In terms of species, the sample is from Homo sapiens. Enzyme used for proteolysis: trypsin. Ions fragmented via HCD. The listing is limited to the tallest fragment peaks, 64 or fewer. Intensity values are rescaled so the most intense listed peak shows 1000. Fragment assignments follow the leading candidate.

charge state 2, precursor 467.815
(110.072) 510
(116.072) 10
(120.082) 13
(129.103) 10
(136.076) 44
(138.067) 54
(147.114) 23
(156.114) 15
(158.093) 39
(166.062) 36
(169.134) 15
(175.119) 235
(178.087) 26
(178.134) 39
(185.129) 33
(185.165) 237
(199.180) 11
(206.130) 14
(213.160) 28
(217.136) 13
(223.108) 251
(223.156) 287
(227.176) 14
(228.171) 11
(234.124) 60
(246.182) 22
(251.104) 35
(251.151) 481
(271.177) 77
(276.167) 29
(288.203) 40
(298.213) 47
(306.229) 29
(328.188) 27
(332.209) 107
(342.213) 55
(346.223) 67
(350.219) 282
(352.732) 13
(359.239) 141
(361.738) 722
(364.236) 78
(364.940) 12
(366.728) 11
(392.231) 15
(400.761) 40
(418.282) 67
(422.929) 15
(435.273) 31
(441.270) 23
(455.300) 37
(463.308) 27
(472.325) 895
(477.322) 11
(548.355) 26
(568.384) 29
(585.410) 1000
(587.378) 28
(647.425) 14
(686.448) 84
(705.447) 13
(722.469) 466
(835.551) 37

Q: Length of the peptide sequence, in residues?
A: A total of 8 residues.

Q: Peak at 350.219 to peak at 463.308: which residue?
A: The residue mass of leucine or isoleucine (L/I) is 113.084, which matches the gap of 113.089.

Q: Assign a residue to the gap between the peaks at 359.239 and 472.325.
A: The observed gap, 113.086, agrees with the residue mass of leucine or isoleucine (L/I), 113.084.

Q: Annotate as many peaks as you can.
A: 175.119 y1 +R, 288.203 y2 +L, 359.239 y3 +A, 472.325 y4 +L, 585.410 y5 +L, 722.469 y6 +H, 361.738 y6++, 835.551 y7 +L, 418.282 y7++, 213.160 b2 +VL, 350.219 b3 +H, 463.308 b4 +L, 647.425 b6 +LA, 158.093 y1-NH3, 271.177 y2-NH3, 342.213 y3-NH3, 455.300 y4-NH3, 568.384 y5-NH3, 705.447 y6-NH3, 332.209 b3-H2O, 185.165 a2, 185.129 int LA, 199.180 int LL-CO, 223.156 int LH-CO, 227.176 int LL, 251.151 int LH, 298.213 int LLA, 364.236 int LHL, 435.273 int HLLA, 477.322 int LHLL, 110.072 H immonium

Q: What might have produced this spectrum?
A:
  VLHLLALR [secure, 99%]

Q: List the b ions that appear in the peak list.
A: b2, b3, b4 and b6.

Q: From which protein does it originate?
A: RNA polymerase II elongation factor ELL (ELL, P55199), residues 211 to 218.

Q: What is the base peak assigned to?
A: The signal at m/z 585.410 is annotated y5: the last 5 residues (LLALR), charge 1+.

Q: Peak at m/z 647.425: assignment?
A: Peak at m/z 647.425, assigned b6: the first 6 residues (VLHLLA), charge 1+.